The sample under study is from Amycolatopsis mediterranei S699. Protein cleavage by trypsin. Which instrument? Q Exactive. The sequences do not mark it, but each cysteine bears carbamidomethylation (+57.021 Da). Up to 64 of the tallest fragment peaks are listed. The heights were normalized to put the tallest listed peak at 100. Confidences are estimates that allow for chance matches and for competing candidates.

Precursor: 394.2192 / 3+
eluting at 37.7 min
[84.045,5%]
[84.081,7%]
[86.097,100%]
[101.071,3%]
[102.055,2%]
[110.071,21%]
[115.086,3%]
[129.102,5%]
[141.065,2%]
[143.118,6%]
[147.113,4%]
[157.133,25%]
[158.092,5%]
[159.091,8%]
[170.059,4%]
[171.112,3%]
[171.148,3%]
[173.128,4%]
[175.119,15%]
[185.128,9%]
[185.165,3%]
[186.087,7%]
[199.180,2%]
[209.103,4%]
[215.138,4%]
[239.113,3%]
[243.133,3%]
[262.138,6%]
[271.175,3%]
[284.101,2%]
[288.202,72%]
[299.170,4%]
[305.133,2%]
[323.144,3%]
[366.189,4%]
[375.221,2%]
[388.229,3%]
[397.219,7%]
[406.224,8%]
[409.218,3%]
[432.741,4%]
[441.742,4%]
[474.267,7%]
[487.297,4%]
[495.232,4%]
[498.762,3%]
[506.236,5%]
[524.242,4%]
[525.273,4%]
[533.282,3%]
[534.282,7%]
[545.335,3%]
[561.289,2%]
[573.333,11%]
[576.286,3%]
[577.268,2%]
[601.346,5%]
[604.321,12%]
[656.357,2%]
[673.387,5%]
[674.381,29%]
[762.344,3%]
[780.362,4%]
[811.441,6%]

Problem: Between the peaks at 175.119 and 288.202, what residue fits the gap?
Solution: Gap of 113.083 observed, consistent with residue mass 113.084 for leucine or isoleucine (L/I).

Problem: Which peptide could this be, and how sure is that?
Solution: LANAHTVADLR (confidence 0.99)

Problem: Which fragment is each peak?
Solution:
86.097	immonium L/I
288.202	y2
674.381	y6
157.133	a2
110.071	immonium H
175.119	y1
573.333	y5
185.128	b2
406.224	y7++
397.219	y7-H2O++
186.087	int(AN)
534.282	y10++
474.267	y4
811.441	y7
143.118	int(VA-CO)
158.092	y1-NH3
299.170	b3
209.103	int(AH)
432.741	y8-H2O++
525.273	y10-H2O++
441.742	y8++
239.113	int(HT)
323.144	int(NAH)
498.762	y9++
171.112	int(VA)
271.175	a3
409.218	int(AHTV)

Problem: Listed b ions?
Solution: b2 and b3.

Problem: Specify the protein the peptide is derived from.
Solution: L-lactate dehydrogenase (RAM_10735, A0A9R0NU08), residues 30 to 40.

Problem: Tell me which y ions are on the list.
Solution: y1, y2, y4, y5, y6, y7, y8, y9 and y10.